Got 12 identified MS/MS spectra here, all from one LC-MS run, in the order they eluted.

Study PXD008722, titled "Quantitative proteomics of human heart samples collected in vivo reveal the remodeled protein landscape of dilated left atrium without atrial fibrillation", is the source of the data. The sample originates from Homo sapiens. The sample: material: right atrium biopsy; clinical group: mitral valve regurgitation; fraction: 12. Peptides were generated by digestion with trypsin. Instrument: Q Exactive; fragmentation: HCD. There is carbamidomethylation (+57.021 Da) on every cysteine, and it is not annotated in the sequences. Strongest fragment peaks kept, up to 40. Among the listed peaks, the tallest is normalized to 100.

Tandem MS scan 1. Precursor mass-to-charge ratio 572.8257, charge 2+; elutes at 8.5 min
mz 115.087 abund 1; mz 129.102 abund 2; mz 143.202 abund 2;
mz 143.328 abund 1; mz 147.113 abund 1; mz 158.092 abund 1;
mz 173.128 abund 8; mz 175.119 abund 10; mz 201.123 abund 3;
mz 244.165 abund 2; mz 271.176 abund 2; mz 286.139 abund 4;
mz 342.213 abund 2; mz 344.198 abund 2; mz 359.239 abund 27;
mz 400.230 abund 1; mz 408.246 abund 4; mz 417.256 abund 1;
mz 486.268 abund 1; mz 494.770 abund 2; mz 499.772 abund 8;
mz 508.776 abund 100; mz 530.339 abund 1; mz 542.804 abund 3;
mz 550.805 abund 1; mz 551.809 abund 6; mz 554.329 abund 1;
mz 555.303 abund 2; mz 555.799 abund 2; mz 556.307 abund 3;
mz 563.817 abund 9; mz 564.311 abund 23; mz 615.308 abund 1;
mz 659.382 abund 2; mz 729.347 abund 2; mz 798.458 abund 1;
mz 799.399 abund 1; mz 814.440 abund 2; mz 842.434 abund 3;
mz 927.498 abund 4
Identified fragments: [(147.113, "y1"), (530.339, "y4"), (659.382, "y5"), (408.246, "y6(2+)"), (201.123, "b2"), (486.268, "b4"), (615.308, "b5"), (729.347, "b6"), (842.434, "b7"), (499.772, "b8(2+)"), (129.102, "y1-18"), (798.458, "y6-17"), (927.498, "y7-17"), (173.128, "a2"), (814.440, "a7"), (563.817, "precursor-18(2+)"), (564.311, "precursor-17(2+)")]
Candidate: SLERENIRK
Probability correct: 99%
Error: +0.7 ppm; Protein: Protein FAM136A (FAM136A, Q96C01); Species: Homo sapiens; Neutral mass: 1143.637 Da; Stretches of unproven order: S1-L2

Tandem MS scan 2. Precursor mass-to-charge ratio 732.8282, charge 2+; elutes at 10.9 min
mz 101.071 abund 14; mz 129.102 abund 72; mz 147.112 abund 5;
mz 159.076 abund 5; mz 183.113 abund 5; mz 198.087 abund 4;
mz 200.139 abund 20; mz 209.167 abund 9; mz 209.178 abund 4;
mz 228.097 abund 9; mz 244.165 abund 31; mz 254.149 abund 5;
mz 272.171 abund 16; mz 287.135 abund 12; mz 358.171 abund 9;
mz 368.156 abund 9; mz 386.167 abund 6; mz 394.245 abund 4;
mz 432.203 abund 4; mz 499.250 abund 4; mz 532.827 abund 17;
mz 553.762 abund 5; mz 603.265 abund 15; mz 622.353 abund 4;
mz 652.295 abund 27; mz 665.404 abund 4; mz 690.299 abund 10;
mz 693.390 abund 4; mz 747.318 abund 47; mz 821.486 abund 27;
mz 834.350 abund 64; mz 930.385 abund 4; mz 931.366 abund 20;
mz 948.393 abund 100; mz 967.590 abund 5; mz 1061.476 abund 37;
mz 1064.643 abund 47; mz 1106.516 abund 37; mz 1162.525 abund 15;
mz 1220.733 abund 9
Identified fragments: [(272.171, "y2"), (432.203, "y3"), (603.265, "y5"), (690.299, "y6"), (747.318, "y7"), (834.350, "y8"), (948.393, "y9"), (1061.476, "y10"), (1162.525, "y11"), (159.076, "b2"), (930.385, "y9-18"), (931.366, "y9-17"), (198.087, "b3-18"), (386.167, "b5-18"), (499.250, "b6-18")]
Candidate: ASGSTLNSGSGNCPR
Probability correct: 99%
Error: -0.3 ppm; Protein: DDB1- and CUL4-associated factor 5 (DCAF5, Q96JK2); Species: Homo sapiens; Neutral mass: 1463.642 Da; Stretches of unproven order: A1-S2, G3-S4, G11-N12, P14-R15

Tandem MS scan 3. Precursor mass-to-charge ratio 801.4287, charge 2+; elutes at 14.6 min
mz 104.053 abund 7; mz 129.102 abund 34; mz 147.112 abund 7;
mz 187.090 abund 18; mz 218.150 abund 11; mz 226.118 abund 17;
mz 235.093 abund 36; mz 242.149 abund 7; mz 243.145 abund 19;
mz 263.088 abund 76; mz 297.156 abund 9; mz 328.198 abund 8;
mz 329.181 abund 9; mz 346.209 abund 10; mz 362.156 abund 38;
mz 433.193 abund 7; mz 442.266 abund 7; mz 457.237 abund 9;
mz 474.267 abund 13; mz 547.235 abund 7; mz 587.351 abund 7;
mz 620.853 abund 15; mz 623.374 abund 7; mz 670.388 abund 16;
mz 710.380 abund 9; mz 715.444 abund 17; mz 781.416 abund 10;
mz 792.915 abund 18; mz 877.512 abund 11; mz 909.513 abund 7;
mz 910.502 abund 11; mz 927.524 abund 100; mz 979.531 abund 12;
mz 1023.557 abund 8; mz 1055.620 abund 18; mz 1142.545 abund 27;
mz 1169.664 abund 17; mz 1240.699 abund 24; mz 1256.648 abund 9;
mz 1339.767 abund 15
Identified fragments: [(147.112, "y1"), (218.150, "y2"), (346.209, "y3"), (474.267, "y4"), (587.351, "y5"), (715.444, "y6"), (927.524, "y8"), (1055.620, "y9"), (1169.664, "y10"), (1240.699, "y11"), (620.853, "y11(2+)"), (1339.767, "y12"), (670.388, "y12(2+)"), (263.088, "b2"), (362.156, "b3"), (433.193, "b4"), (547.235, "b5"), (1256.648, "b11"), (129.102, "y1-18"), (328.198, "y3-18"), (329.181, "y3-17"), (457.237, "y4-17"), (909.513, "y8-18"), (910.502, "y8-17"), (235.093, "a2"), (792.915, "precursor-17(2+)"), (242.149, "int(IQ)"), (243.145, "int(NK)"), (710.380, "int(PDKIQQ)"), (104.053, "M immonium")]
Candidate: MMVANKPDKIQQAK
Probability correct: 99%
Error: -0.0 ppm; Protein: Sorting nexin-2 (SNX2, O60749); Species: Homo sapiens; Neutral mass: 1600.843 Da; Stretches of unproven order: P7-D8

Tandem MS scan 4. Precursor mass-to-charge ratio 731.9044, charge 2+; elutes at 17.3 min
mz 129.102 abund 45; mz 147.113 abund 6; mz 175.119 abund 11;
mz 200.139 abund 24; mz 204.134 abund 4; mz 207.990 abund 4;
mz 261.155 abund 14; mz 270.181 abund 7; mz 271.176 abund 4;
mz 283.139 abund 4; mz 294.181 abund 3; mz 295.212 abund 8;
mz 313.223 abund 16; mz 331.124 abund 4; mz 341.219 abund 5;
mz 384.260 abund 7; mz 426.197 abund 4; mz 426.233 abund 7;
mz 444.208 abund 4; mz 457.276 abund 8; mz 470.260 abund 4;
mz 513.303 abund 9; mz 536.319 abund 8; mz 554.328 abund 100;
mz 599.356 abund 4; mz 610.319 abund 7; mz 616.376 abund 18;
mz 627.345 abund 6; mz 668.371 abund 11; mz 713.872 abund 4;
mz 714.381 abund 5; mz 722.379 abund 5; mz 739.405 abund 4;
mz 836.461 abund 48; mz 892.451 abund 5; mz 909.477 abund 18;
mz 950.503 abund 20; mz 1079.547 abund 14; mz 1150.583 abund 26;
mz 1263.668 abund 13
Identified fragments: [(147.113, "y1"), (204.134, "y2"), (261.155, "y3"), (457.276, "y5"), (554.328, "y6"), (668.371, "y7"), (739.405, "y8"), (836.461, "y9"), (950.503, "y10"), (1079.547, "y11"), (1150.583, "y12"), (1263.668, "y13"), (200.139, "b2"), (313.223, "b3"), (384.260, "b4"), (513.303, "b5"), (627.345, "b6"), (909.477, "b9"), (129.102, "y1-18"), (722.379, "y8-17"), (295.212, "b3-18"), (610.319, "b6-17"), (892.451, "b9-17"), (283.139, "int(NPA)"), (294.181, "int(PPV)")]
Candidate: AKIAENPANPPVGGK
Probability correct: 99%
Error: +0.2 ppm; Neutral mass: 1461.794 Da; Stretches of unproven order: A1-K2, P11-V12

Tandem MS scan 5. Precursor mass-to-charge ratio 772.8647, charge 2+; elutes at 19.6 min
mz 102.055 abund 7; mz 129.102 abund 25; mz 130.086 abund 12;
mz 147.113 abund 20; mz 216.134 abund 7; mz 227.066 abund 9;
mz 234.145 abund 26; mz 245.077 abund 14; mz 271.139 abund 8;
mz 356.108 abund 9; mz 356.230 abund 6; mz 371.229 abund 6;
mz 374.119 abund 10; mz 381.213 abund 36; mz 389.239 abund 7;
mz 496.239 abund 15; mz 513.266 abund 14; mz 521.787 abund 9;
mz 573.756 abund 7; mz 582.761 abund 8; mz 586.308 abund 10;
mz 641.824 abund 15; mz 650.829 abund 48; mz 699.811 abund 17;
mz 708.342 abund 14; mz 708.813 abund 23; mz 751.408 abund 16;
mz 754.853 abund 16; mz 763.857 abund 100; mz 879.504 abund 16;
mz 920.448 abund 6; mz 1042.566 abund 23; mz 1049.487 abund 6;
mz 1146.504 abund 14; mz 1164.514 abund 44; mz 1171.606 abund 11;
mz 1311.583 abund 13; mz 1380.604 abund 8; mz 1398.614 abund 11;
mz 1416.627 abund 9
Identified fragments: [(147.113, "y1"), (234.145, "y2"), (381.213, "y3"), (496.239, "y4"), (751.408, "y6"), (879.504, "y7"), (1042.566, "y8"), (521.787, "y8(2+)"), (1171.606, "y9"), (586.308, "y9(2+)"), (650.829, "y10(2+)"), (708.342, "y11(2+)"), (245.077, "b2"), (374.119, "b3"), (1049.487, "b8"), (1164.514, "b9"), (582.761, "b9(2+)"), (1311.583, "b10"), (1398.614, "b11"), (699.811, "b11(2+)"), (129.102, "y1-18"), (130.086, "y1-17"), (216.134, "y2-18"), (641.824, "y10-18(2+)"), (227.066, "b2-18"), (356.108, "b3-18"), (1146.504, "b9-18"), (573.756, "b9-18(2+)"), (1380.604, "b11-18"), (102.055, "a1"), (763.857, "precursor-18(2+)")]
Candidate: EDEEYKRVDFSK
Probability correct: 99%
Error: -0.4 ppm; Protein: Acetyl-CoA acetyltransferase, mitochondrial (ACAT1, P24752); Species: Homo sapiens; Neutral mass: 1543.715 Da; Stretches of unproven order: R7-V8

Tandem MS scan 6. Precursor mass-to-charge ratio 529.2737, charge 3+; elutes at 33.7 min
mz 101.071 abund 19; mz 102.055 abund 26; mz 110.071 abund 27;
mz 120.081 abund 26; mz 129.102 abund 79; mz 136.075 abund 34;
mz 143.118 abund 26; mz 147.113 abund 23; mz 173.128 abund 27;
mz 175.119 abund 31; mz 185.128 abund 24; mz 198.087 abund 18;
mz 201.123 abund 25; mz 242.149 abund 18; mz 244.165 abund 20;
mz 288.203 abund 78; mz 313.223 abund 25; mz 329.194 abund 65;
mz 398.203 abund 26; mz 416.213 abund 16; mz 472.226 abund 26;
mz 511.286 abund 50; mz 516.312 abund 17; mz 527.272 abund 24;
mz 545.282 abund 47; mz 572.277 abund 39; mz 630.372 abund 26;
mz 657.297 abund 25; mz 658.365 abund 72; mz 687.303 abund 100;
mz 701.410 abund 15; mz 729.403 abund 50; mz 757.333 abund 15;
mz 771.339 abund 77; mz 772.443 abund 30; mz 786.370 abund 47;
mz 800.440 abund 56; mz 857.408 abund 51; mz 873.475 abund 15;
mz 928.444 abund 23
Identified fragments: [(175.119, "y1"), (329.194, "y3"), (572.277, "y5"), (687.303, "y6"), (786.370, "y7"), (857.408, "y8"), (928.444, "y9"), (545.282, "b5"), (658.365, "b6"), (729.403, "b7"), (800.440, "b8"), (527.272, "b5-18"), (630.372, "a6"), (701.410, "a7"), (772.443, "a8"), (173.128, "int(SL-28)"), (185.128, "int(LA)"), (201.123, "int(SL)"), (242.149, "int(AAV)"), (101.071, "Q immonium"), (120.081, "F immonium")]
Candidate: RFPGSLAAVDQDGPR
Probability correct: 99%
Error: -1.0 ppm; Protein: Uridine diphosphate glucose pyrophosphatase NUDT14 (NUDT14, O95848); Species: Homo sapiens; Neutral mass: 1584.799 Da; Stretches of unproven order: R1-S5, Q11-D12, G13-P14

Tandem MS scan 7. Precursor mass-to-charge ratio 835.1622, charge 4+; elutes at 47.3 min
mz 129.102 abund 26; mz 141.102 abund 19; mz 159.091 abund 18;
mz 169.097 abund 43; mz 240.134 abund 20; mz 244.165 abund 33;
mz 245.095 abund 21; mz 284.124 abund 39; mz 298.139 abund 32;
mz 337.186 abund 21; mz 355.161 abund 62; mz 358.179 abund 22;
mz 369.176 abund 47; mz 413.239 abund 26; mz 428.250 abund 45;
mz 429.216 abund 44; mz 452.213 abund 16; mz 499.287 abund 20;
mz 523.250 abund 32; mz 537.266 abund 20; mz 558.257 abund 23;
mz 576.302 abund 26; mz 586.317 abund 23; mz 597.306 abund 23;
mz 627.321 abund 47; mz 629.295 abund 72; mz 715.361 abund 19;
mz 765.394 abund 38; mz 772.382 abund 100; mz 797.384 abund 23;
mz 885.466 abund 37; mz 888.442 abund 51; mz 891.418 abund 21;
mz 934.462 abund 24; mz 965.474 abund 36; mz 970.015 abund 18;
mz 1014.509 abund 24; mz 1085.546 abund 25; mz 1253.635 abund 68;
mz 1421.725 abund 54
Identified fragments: [(244.165, "y2"), (428.250, "y4"), (499.287, "y5"), (586.317, "y6"), (715.361, "y7"), (772.382, "y8"), (885.466, "y9"), (1014.509, "y10"), (1085.546, "y11"), (1253.635, "y13"), (627.321, "y13(2+)"), (1421.725, "y15"), (888.442, "y19(2+)"), (298.139, "b3"), (558.257, "b5"), (629.295, "b6"), (797.384, "b8"), (965.474, "b10"), (129.102, "y1-18"), (141.102, "int(AP-28)"), (169.097, "int(AP)"), (240.134, "int(APA)"), (245.095, "int(PM[Oxidation])"), (284.124, "int(PGE)"), (337.186, "int(APAP)"), (355.161, "int(APGE)"), (358.179, "int(PM[Oxidation]L)"), (369.176, "int(APAE)"), (429.216, "int(PM[Oxidation]LA)"), (452.213, "int(PGEAP)"), (523.250, "int(PGEAPA)"), (537.266, "int(PAPAEA)"), (597.306, "int(PM[Oxidation]LAPA)")]
Candidate: AEPM[Oxidation]LAPAPAPAEATGAPGEAPAPAAELGESAPSPK
Probability correct: 90%
Error: +0.4 ppm; Protein: Myosin-binding protein C, cardiac-type (MYBPC3, Q14896); Species: Homo sapiens; Neutral mass: 3336.620 Da; Stretches of unproven order: A1-P3, M4-L5, P7-A8, P9-A10, P11-A17, P18-A21, P22-A23, P24-A25, P33-S34, P35-K36

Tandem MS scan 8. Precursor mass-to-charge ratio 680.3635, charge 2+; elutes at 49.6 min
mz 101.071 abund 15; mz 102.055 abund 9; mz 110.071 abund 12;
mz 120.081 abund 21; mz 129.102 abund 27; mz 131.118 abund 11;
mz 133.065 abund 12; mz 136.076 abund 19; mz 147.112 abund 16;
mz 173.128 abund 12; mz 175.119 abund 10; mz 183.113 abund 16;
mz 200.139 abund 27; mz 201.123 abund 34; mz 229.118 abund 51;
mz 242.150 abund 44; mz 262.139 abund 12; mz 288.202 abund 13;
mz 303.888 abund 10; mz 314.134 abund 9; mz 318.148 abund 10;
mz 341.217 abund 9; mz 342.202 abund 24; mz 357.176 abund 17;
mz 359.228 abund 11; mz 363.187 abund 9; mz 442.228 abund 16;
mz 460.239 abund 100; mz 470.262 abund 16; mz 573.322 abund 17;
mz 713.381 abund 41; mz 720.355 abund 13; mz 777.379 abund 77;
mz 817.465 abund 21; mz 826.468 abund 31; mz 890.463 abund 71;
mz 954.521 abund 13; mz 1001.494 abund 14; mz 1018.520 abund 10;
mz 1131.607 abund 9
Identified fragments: [(147.112, "y1"), (262.139, "y2"), (363.187, "y3"), (460.239, "y4"), (573.322, "y5"), (720.355, "y6"), (777.379, "y7"), (890.463, "y8"), (1018.520, "y9"), (1131.607, "y10"), (229.118, "b2"), (342.202, "b3"), (470.262, "b4"), (129.102, "y1-18"), (442.228, "y4-18"), (713.381, "y7-64"), (826.468, "y8-64"), (954.521, "y9-64"), (1001.494, "y9-17"), (201.123, "a2"), (242.150, "int(LQ)"), (314.134, "int(PTD)"), (318.148, "int(LGM[Oxidation])"), (357.176, "int(DLQ)"), (101.071, "Q immonium")]
Candidate: LDLQLGM[Oxidation]LPTDK
Probability correct: 99%
Error: +0.7 ppm; Protein: Protein phosphatase 1 regulatory subunit 3A (PPP1R3A, Q16821); Species: Homo sapiens; Neutral mass: 1358.712 Da; Stretches of unproven order: L1-D2

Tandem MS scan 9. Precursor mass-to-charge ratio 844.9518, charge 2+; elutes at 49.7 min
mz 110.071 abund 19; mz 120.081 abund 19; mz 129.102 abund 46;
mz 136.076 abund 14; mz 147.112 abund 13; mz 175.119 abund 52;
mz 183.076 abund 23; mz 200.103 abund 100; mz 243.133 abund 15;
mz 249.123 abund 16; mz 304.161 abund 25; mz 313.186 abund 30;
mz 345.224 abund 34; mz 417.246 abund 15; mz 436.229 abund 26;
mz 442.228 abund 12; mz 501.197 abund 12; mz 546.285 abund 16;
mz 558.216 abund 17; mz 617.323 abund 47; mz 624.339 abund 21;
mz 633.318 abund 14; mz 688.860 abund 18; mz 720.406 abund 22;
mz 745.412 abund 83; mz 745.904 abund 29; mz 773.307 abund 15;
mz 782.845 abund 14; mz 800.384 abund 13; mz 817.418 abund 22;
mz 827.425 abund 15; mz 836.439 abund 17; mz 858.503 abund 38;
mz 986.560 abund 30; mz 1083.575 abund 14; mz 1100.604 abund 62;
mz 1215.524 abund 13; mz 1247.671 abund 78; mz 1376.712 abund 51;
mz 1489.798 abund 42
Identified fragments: [(175.119, "y1"), (304.161, "y2"), (417.246, "y3"), (546.285, "y4"), (617.323, "y5"), (745.412, "y6"), (858.503, "y7"), (986.560, "y8"), (1100.604, "y9"), (1247.671, "y10"), (624.339, "y10(2+)"), (1376.712, "y11"), (688.860, "y11(2+)"), (1489.798, "y12"), (200.103, "b2"), (313.186, "b3"), (442.228, "b4"), (1083.575, "y9-17"), (183.076, "b2-17"), (836.439, "precursor-17(2+)"), (243.133, "int(LE)"), (120.081, "F immonium")]
Candidate: AQLEFNQIKAEIER
Probability correct: 99%
Error: -0.2 ppm; Neutral mass: 1687.889 Da; Stretches of unproven order: A1-Q2

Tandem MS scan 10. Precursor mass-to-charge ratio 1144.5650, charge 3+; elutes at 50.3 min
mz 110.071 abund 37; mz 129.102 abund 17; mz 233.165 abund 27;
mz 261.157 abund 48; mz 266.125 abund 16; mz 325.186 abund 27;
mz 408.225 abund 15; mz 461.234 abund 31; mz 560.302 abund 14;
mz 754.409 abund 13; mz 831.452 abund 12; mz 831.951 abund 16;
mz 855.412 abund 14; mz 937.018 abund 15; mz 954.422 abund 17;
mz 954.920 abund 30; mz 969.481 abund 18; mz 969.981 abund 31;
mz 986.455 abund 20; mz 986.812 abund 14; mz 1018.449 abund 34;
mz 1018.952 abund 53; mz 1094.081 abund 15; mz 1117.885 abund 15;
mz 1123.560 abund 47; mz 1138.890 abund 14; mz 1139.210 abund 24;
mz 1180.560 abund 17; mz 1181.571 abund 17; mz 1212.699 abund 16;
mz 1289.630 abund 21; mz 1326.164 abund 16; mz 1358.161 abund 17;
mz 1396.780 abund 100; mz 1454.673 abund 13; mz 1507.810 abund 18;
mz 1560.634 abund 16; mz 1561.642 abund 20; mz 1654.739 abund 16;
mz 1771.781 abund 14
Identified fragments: [(461.234, "y4"), (560.302, "y5"), (1212.699, "y11"), (1396.780, "y13"), (831.452, "y15(2+)"), (261.157, "b2"), (855.412, "b7"), (1560.634, "b13"), (954.422, "b16(2+)"), (1018.449, "b17(2+)"), (129.102, "y1-18"), (1507.810, "y14-17"), (754.409, "y14-17(2+)"), (233.165, "a2"), (1138.890, "precursor-17(3+)"), (266.125, "int(HQ)"), (325.186, "int(NPL)"), (110.071, "H immonium"), (831.951, "y15(2+) 13C"), (954.920, "b16(2+) 13C"), (1018.952, "b17(2+) 13C"), (1561.642, "b13 13C")]
Candidate: FIVDGWHEM[Oxidation]DAENPLHQPSPSLNKLVAENK
Probability correct: 90%
Error: +3.4 ppm; Protein: Hydroxyacyl-coenzyme A dehydrogenase, mitochondrial (HADH, Q16836); Species: Homo sapiens; Neutral mass: 3430.673 Da; Stretches of unproven order: F1-I2, V3-H7, E8-N13, P14-L15, P18-S19, P20-L25, A27-K30

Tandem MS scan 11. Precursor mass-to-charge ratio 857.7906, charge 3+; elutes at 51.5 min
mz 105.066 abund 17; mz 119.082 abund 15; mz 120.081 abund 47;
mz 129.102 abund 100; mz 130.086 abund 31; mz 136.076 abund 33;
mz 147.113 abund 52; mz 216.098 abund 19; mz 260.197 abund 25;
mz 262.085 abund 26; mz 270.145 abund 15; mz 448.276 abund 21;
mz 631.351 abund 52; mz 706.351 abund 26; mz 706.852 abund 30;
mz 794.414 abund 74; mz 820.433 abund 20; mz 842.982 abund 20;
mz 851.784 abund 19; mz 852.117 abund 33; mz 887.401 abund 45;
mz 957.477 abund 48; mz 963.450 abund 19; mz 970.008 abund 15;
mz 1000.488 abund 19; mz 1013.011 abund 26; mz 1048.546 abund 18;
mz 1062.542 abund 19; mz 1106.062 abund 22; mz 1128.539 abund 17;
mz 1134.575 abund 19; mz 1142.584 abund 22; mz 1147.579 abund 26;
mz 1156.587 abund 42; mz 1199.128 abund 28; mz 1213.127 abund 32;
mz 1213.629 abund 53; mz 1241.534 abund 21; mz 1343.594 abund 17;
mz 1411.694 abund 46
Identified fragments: [(147.113, "y1"), (260.197, "y2"), (448.276, "y4"), (842.982, "y14(2+)"), (887.401, "b7"), (1000.488, "b8"), (1128.539, "b9"), (1013.011, "b16(2+)"), (1062.542, "b17(2+)"), (1106.062, "b18(2+)"), (1156.587, "b19(2+)"), (1213.127, "b20(2+)"), (129.102, "y1-18"), (130.086, "y1-17"), (1147.579, "b19-18(2+)"), (851.784, "precursor-18(3+)"), (852.117, "precursor-17(3+)"), (1213.629, "b20(2+) 13C")]
Candidate: NMIREQDLQLEELRQQVSTLK
Probability correct: 90%
Error: +0.5 ppm; Protein: General vesicular transport factor p115 (USO1, O60763); Species: Homo sapiens; Neutral mass: 2570.350 Da; Stretches of unproven order: N1-D7, L10-Q16

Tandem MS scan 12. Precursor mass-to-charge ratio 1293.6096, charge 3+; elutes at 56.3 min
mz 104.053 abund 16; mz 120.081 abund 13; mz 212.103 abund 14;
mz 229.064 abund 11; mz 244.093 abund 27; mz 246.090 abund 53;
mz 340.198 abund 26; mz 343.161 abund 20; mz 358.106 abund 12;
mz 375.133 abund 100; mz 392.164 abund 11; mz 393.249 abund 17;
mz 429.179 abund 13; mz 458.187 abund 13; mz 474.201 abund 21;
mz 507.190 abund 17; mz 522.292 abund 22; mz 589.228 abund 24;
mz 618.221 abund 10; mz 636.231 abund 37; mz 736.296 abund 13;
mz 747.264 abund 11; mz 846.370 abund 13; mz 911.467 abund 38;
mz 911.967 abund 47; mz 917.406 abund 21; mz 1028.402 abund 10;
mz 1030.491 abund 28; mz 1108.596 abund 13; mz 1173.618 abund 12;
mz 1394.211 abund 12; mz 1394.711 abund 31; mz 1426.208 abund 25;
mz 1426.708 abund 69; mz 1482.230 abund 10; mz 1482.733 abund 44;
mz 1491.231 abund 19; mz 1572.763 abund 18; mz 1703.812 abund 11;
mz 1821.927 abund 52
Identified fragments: [(393.249, "y3"), (522.292, "y4"), (1482.733, "y12"), (1821.927, "y15"), (911.467, "y15(2+)"), (1108.596, "y19(2+)"), (1426.208, "y24(2+)"), (246.090, "b2"), (375.133, "b3"), (474.201, "b4"), (589.228, "b5"), (736.296, "b6"), (1028.402, "b8"), (1394.211, "y24-64(2+)"), (229.064, "b2-17"), (358.106, "b3-17"), (212.103, "int(PN)"), (244.093, "int(NE)"), (340.198, "int(PNK)"), (343.161, "int(NEV)"), (392.164, "int(PFM[Oxidation])"), (458.187, "int(NEVD)"), (507.190, "int(PFM[Oxidation]D)"), (636.231, "int(PFM[Oxidation]DE)"), (104.053, "M immonium"), (120.081, "F immonium"), (911.967, "y15(2+) 13C"), (1394.711, "y24-64(2+) 13C"), (1426.708, "y24(2+) 13C")]
Candidate: MNEVDFYEPFM[Oxidation]DEPIAIPNKPYTEEELVEFVK
Probability correct: 90%
Error: +1.9 ppm; Protein: Calsequestrin-2 (CASQ2, O14958); Species: Homo sapiens; Neutral mass: 3877.807 Da; Stretches of unproven order: M1-N2, Y7-E8, P9-E13, P14-I17, P18-K20, P21-V28, F30-K32